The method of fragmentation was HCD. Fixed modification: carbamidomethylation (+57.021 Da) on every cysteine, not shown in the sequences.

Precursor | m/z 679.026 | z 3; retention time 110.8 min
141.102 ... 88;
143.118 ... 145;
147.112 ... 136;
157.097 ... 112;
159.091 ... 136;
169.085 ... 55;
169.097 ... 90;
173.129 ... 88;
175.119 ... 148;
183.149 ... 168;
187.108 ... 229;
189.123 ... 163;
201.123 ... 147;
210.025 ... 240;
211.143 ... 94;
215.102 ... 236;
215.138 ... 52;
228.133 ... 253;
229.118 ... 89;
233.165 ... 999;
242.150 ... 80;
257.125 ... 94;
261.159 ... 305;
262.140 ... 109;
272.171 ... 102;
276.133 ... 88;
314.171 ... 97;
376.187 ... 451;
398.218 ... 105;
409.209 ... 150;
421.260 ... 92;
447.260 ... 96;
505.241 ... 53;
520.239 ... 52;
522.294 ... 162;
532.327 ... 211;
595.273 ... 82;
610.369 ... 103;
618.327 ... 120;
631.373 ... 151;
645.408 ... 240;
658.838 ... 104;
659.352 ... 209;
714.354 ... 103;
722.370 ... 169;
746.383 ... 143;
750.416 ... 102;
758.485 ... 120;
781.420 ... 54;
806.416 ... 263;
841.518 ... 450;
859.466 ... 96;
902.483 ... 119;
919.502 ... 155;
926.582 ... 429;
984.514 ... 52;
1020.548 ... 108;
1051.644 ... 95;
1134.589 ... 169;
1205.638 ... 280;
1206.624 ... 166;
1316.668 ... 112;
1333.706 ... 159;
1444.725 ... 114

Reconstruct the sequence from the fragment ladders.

The precursor at m/z 679.026, charge 3+, has a neutral mass of 2034.056 Da.

The y series is read from the C-terminus and starts from water plus a proton (19.018):
y1 147.112: +128.094 = K
y2 262.140: +115.028 = D
y3 409.209: +147.069 = F
y4 522.294: +113.085 = L/I
y5 659.352: +137.058 = H
y6 806.416: +147.064 = F
y7 919.502: +113.086 = L/I
y8 1020.548: +101.046 = T
y9 1134.589: +114.041 = N
y10 1205.638: +71.049 = A
y11 1333.706: +128.068 = Q
Mass difference, last y ion to MH+: 701.36 = a stretch that the mass alone does not identify

b series read N-terminus first; origin at a proton (1.007):
b2 261.159: +260.152 = possibly F + L/I
b3 376.187: +115.028 = D

From b 376.187, y 1333.706 and the neutral mass: 326.18 = a stretch that the mass alone does not identify

Sequence with mass gaps: {260.152}D{326.18}QANTLFHLFDK. Any L could be I.

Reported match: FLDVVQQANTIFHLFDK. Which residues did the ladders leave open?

The gap of 260.152 is FL, calculated 260.152.
The gap of 326.18 is VVQ, calculated 326.195.
Total: 2034.057 Da calculated, 2034.056 Da from the precursor.

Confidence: near certain
Identified fragments:
147.112 → y1
187.108 → DV-CO internal
201.123 → LD-CO internal
215.102 → DV internal
215.138 → TI internal
228.133 → VQ internal
229.118 → LD internal
233.165 → a2
257.125 → QQ internal
261.159 → b2
262.140 → y2
314.171 → DVV internal
376.187 → b3
398.218 → IFH internal
409.209 → y3
522.294 → y4
658.838 → y11-NH3(2+)
659.352 → y5
722.370 → y12-H2O(2+)
806.416 → y6
902.483 → y7-NH3
919.502 → y7
1020.548 → y8
1134.589 → y9
1205.638 → y10
1316.668 → y11-NH3
1333.706 → y11
1444.725 → y12-NH3